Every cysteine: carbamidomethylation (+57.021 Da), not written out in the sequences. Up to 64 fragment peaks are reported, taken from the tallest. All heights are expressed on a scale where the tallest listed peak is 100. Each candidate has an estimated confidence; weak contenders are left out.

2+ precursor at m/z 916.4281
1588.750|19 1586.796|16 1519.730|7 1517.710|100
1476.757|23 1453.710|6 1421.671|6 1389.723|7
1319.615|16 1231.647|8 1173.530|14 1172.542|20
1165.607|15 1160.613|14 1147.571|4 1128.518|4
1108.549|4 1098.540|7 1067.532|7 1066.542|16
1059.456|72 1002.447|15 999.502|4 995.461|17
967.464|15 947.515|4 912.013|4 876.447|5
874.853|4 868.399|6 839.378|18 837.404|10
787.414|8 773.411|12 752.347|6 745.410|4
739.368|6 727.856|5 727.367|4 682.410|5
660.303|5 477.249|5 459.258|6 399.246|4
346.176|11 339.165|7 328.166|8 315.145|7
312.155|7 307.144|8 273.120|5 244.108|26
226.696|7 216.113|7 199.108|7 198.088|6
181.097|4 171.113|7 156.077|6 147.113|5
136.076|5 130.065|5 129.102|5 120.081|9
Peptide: GWAPTFLGYSM(+15.99)QGLCK (0.99)
Mods: oxidation on M11 | Molecular formula: C83H122N20O23S2 | Monoisotopic mass: 1830.8433 Da | Organism: Homo sapiens | Residues the ladder does not order: G1-W2, P4-T5, M11-Q12, G13-L14
Fragment assignments: 147.113: y1 | 307.144: y2 | 477.249: y4 | 752.347: y6 | 839.378: y7 | 1002.447: y8 | 1059.456: y9 | 1172.542: y10 | 1319.615: y11 | 1517.710: y13 | 1588.750: y14 | 244.108: b2 | 315.145: b3 | 129.102: y1-H2O | 995.461: y9-CH4SO | 1108.549: y10-CH4SO | 1453.710: y13-CH4SO | 216.113: a2 | 171.113: int LG | 181.097: int PT-H2O | 199.108: int PT | 328.166: int PTF-H2O | 346.176: int PTF | 459.258: int PTFL | 120.081: immonium F | 136.076: immonium Y

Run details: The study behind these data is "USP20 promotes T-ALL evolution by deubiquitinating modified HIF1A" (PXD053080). organism=Homo sapiens. Recorded for this sample: material: cell lysate immunoprecipitate; genotype: USP20-Flag overexpression; treatment: anti-Flag (USP20-Flag) pull-down. The peptides result from digestion with trypsin. MS/MS acquired on Orbitrap Exploris 480. The software merged each recognised isotope cluster into one peak at charge 1.